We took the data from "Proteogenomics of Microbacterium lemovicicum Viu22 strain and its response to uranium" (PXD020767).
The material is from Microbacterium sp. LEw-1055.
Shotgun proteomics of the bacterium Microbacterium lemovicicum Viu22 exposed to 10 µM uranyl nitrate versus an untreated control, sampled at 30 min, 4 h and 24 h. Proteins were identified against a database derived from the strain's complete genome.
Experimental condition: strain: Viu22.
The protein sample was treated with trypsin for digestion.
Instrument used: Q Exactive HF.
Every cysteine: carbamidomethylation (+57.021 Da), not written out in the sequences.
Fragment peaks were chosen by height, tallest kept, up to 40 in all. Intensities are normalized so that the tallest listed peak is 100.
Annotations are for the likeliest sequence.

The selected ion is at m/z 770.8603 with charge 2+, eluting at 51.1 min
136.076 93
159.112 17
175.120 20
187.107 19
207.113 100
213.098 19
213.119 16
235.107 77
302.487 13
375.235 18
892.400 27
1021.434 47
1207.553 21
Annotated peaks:
  175.120 y(1) +R
  375.235 y(3) +SL
  892.400 y(8)
  1021.434 y(9) +E
  1207.553 y(11) +SV
  235.107 b(2) +AY
  207.113 a(2)
  159.112 internal VS-CO
  187.107 internal VS
  136.076 imm(Y)
Rank 1: AYVSVEADESDSLR - 90%
Modified residues: none; Elemental formula: C64H101N17O27; Monoisotopic mass: 1539.7053 Da; Backbone bonds with an ion: 6 of 13; Residues the ladder does not order: A1-Y2, S4-V5, A7-D11, S12-L13